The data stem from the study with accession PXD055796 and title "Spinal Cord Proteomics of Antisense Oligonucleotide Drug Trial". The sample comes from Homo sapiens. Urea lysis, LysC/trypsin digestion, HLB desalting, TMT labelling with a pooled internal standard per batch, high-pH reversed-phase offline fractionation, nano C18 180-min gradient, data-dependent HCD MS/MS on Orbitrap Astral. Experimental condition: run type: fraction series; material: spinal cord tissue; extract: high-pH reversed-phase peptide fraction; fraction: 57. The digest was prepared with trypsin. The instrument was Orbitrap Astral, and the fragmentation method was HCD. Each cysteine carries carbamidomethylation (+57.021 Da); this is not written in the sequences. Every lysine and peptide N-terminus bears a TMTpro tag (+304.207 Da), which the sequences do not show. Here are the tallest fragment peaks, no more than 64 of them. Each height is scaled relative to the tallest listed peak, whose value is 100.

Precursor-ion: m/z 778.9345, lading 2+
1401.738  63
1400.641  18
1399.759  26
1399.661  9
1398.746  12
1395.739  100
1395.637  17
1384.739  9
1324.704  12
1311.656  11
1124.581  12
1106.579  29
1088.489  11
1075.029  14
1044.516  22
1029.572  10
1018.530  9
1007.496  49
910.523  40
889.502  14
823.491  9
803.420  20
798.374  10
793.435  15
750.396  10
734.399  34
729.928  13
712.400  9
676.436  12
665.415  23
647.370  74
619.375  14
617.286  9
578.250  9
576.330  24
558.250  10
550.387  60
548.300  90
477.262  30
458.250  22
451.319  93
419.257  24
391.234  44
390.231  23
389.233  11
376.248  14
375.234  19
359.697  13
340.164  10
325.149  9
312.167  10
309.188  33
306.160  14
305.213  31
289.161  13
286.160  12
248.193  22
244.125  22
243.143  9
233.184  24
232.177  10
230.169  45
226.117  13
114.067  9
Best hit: NEVSSADVK
Posterior probability: 0.90
Modified residues: only the fixed ones | Molecular formula: C54[13C]14H115N13[15N]4O23 | Calculated mass: 1555.8703 Da | Explained intensity: 37% | Backbone bonds with an ion: 7 of 8 | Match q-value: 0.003 | Protein match: Limbic system-associated membrane protein (LSAMP, Q13449) | Location: 201-209 | Measured neutral mass: 1555.854 Da | Cleavage: one end was not made by the enzyme
Interpreted peaks:
451.319 → y1
550.387 → y2
665.415 → y3
823.491 → y5
910.523 → y6
419.257 → b1
548.300 → b2
647.370 → b3
734.399 → b4
1007.496 → b7
803.420 → b5-18
619.375 → a3
305.213 → tag ion